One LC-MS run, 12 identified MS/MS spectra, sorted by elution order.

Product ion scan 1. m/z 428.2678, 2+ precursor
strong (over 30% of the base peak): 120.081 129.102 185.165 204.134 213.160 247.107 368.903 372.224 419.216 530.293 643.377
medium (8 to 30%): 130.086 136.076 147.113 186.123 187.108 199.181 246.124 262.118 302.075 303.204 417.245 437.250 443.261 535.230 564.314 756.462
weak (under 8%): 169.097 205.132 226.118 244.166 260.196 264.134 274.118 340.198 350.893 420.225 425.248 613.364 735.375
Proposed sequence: VLISAPAGK [confident]
Monoisotopic mass: 854.5226 Da | Precursor mass error: -1.8 ppm | Cleavages seen: 7 of 8 | Precursor neutral mass: 854.521 Da
Fragment assignments: 147.113 = y1, 204.134 = y2, 372.224 = y4, 443.261 = y5, 530.293 = y6, 643.377 = y7, 756.462 = y8, 213.160 = b2, 129.102 = y1-H2O, 130.086 = y1-NH3, 186.123 = y2-H2O, 187.108 = y2-NH3, 185.165 = a2, 169.097 = internal AP, 226.118 = internal PAG

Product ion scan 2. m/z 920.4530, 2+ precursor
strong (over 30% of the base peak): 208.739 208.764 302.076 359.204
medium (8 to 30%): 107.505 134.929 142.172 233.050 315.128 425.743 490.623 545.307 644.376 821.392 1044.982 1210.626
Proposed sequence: GEQIAMDNSHIVSVPSR [probable]
Monoisotopic mass: 1838.8945 Da | Precursor mass error: -1.7 ppm | Cleavages seen: 5 of 16 | Precursor neutral mass: 1838.891 Da
Fragment assignments: 359.204 = y3, 545.307 = y5, 644.376 = y6, 1210.626 = y11, 315.128 = b3

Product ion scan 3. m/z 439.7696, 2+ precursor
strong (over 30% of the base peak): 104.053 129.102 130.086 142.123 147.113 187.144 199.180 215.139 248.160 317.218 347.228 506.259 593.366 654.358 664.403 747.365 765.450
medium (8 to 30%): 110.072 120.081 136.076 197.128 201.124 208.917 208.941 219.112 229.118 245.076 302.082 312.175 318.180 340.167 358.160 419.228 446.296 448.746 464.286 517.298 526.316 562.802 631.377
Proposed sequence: LTAFVVTK [confident]
Monoisotopic mass: 877.5273 Da | Precursor mass error: -3.0 ppm | Cleavages seen: 7 of 7 | Precursor neutral mass: 877.525 Da
Fragment assignments: 147.113 = y1, 248.160 = y2, 347.228 = y3, 446.296 = y4, 593.366 = y5, 664.403 = y6, 765.450 = y7, 215.139 = b2, 631.377 = b6, 129.102 = y1-H2O, 130.086 = y1-NH3, 197.128 = b2-H2O, 187.144 = a2, 201.124 = internal VT, 219.112 = internal AF, 318.180 = internal AFV, 419.228 = internal TAFV, 120.081 = imm(F)

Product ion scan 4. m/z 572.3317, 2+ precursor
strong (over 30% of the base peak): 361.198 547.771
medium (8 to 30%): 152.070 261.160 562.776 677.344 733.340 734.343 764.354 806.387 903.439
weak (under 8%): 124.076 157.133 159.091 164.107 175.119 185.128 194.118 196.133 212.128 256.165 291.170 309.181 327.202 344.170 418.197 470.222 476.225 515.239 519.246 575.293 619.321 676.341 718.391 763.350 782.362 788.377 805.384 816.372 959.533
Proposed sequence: LAAAVVGVNAMK [probable]
Monoisotopic mass: 1142.6482 Da | Precursor mass error: +0.6 ppm | Cleavages seen: 5 of 11 | Precursor neutral mass: 1142.649 Da
Fragment assignments: 619.321 = y6, 718.391 = y7, 959.533 = y10, 185.128 = b2, 256.165 = b3, 327.202 = b4, 157.133 = a2

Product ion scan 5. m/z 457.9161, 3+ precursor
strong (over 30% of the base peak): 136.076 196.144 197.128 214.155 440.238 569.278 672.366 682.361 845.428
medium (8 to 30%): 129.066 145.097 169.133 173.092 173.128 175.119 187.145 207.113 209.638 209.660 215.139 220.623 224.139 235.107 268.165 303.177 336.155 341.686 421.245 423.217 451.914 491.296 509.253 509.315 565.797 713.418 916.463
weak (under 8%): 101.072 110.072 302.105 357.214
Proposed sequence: QILTAYLEHQR [confident]
Monoisotopic mass: 1370.7306 Da | Precursor mass error: -3.0 ppm | Cleavages seen: 9 of 10 | Precursor neutral mass: 1370.726 Da
Fragment assignments: 175.119 = y1, 303.177 = y2, 440.238 = y3, 220.623 = y3²⁺, 569.278 = y4, 682.361 = y5, 341.686 = y5²⁺, 845.428 = y6, 423.217 = y6²⁺, 916.463 = y7, 509.253 = y8²⁺, 565.797 = y9²⁺, 224.139 = b2-H2O, 509.315 = b5-H2O, 672.366 = b6-H2O, 101.072 = a1, 214.155 = a2, 451.914 = precursor-H2O³⁺, 145.097 = internal TA-CO, 173.092 = internal TA, 187.145 = internal LT-CO, 197.128 = internal LT-H2O, 207.113 = internal AY-CO, 215.139 = internal LT, 235.107 = internal AY, 336.155 = internal TAY, 110.072 = imm(H), 136.076 = imm(Y)

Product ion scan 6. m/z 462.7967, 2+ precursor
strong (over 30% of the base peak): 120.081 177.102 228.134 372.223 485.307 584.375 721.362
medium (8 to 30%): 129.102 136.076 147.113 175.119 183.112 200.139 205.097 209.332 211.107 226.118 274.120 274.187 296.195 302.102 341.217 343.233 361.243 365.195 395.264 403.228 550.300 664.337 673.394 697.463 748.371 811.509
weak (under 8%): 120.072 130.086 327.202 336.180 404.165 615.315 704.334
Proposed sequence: INIVLPQK [confident]
Monoisotopic mass: 923.5804 Da | Precursor mass error: -1.7 ppm | Cleavages seen: 6 of 7 | Precursor neutral mass: 923.579 Da
Fragment assignments: 147.113 = y1, 372.223 = y3, 485.307 = y4, 584.375 = y5, 697.463 = y6, 811.509 = y7, 228.134 = b2, 341.217 = b3, 129.102 = y1-H2O, 130.086 = y1-NH3, 211.107 = b2-NH3, 200.139 = a2, 226.118 = internal PQ, 327.202 = internal NIV

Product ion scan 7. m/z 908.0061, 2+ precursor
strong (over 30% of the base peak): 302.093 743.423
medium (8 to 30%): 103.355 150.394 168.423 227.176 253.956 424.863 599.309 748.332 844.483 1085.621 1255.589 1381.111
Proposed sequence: ILTDSSIQLTPEELKK [probable]
Monoisotopic mass: 1814.0037 Da | Precursor mass error: -3.3 ppm | Cleavages seen: 4 of 15 | Precursor neutral mass: 1813.998 Da
Fragment assignments: 743.423 = y6, 844.483 = y7, 1085.621 = y9, 227.176 = b2, 599.309 = b6-H2O

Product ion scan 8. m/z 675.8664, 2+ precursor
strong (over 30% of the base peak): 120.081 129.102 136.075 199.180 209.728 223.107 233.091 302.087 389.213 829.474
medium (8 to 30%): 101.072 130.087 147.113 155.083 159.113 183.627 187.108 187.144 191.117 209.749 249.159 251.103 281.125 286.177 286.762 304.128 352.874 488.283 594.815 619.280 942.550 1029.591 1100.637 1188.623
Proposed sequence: YSASIDLLVNQK [confident]
Monoisotopic mass: 1349.7191 Da | Precursor mass error: -0.6 ppm | Cleavages seen: 7 of 11 | Precursor neutral mass: 1349.718 Da
Fragment assignments: 147.113 = y1, 389.213 = y3, 488.283 = y4, 829.474 = y7, 942.550 = y8, 1029.591 = y9, 1100.637 = y10, 251.103 = b2, 129.102 = y1-H2O, 130.087 = y1-NH3, 233.091 = b2-H2O, 304.128 = b3-H2O, 619.280 = b6-H2O, 223.107 = a2, 101.072 = imm(Q), 136.075 = imm(Y)

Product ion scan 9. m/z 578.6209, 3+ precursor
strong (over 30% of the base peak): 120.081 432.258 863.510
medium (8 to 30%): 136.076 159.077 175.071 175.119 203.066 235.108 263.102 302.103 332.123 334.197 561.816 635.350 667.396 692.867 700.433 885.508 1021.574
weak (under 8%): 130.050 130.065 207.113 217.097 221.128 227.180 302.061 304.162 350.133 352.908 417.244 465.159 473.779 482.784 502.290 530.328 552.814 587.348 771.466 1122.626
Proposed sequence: DSFDFTGTPVHLIER [confident]
Monoisotopic mass: 1732.8420 Da | Precursor mass error: -0.7 ppm | Cleavages seen: 12 of 14 | Precursor neutral mass: 1732.841 Da
Fragment assignments: 175.119 = y1, 304.162 = y2, 417.244 = y3, 530.328 = y4, 667.396 = y5, 334.197 = y5²⁺, 863.510 = y7, 432.258 = y7²⁺, 482.784 = y8²⁺, 1021.574 = y9, 1122.626 = y10, 561.816 = y10²⁺, 635.350 = y11²⁺, 692.867 = y12²⁺, 203.066 = b2, 350.133 = b3, 465.159 = b4, 473.779 = y8-H2O²⁺, 502.290 = y9-H2O²⁺, 552.814 = y10-H2O²⁺, 332.123 = b3-H2O, 175.071 = a2, 159.077 = internal TG, 207.113 = internal SF-CO, 217.097 = internal SF-H2O, 235.108 = internal SF, 263.102 = internal FD, 120.081 = imm(F)

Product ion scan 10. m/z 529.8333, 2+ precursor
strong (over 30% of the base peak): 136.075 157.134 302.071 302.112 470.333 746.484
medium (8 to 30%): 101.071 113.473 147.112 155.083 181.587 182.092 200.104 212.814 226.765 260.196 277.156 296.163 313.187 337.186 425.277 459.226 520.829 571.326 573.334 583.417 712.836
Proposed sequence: QAIYLPLIK [confident]
Monoisotopic mass: 1057.6536 Da | Precursor mass error: -1.4 ppm | Cleavages seen: 6 of 8 | Precursor neutral mass: 1057.652 Da
Fragment assignments: 147.112 = y1, 260.196 = y2, 470.333 = y4, 583.417 = y5, 746.484 = y6, 200.104 = b2, 313.187 = b3, 182.092 = b2-H2O, 296.163 = b3-NH3, 459.226 = b4-NH3, 571.326 = b5-H2O, 101.071 = a1, 520.829 = precursor-H2O²⁺, 277.156 = internal IY, 136.075 = imm(Y)

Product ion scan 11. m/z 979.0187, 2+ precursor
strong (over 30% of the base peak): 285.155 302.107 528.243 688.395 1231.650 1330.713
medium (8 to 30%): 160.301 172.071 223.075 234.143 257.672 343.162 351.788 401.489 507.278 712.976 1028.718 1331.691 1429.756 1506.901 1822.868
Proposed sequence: NGLNEVVSDDLIGGNLISK [probable]
Monoisotopic mass: 1956.0164 Da | Precursor mass error: +3.3 ppm | Cleavages seen: 7 of 18 | Precursor neutral mass: 1956.023 Da
Fragment assignments: 234.143 = y2, 688.395 = y7, 1231.650 = y12, 1330.713 = y13, 172.071 = b2, 285.155 = b3, 528.243 = b5, 343.162 = internal NEV

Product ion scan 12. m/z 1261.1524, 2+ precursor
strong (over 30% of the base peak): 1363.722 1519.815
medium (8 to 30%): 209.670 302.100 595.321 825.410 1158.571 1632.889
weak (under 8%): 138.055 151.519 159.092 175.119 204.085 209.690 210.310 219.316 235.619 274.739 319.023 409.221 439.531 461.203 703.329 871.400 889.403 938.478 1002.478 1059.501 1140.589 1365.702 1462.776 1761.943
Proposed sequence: WSSQSALELGVPQSLITESVYAR [probable]
Monoisotopic mass: 2520.2860 Da | Precursor mass error: +1.7 ppm | Cleavages seen: 10 of 22 | Precursor neutral mass: 2520.290 Da
Fragment assignments: 175.119 = y1, 409.221 = y3, 595.321 = y5, 825.410 = y7, 938.478 = y8, 1363.722 = y12, 1462.776 = y13, 1519.815 = y14, 1632.889 = y15, 1761.943 = y16, 889.403 = b8, 1002.478 = b9, 1059.501 = b10, 1158.571 = b11, 871.400 = b8-H2O, 1140.589 = b11-H2O, 1365.702 = b13-H2O, 159.092 = imm(W)

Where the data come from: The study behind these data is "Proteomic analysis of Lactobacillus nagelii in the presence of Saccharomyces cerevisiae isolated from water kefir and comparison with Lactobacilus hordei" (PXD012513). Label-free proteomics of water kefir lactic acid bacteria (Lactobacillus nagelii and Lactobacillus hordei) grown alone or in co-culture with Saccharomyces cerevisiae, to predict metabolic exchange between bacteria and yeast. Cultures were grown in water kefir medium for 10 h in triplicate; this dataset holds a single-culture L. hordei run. Cultures TCA-precipitated, acetone washed, urea lysis with glass-bead disruption, DTT reduction, chloroacetamide alkylation, trypsin digestion, C18 desalting; nanoLC C18 120 min gradient on Q Exactive HF, data-dependent HCD, label-free. Experimental condition: organism: Liquorilactobacillus hordei; strain: TMW 1.1822; material: whole culture cells; treatment: none (single culture); time: 10 hour; medium: water kefir medium. Proteins were digested with trypsin. Instrument used: Q Exactive HF. Fragmentation used: HCD.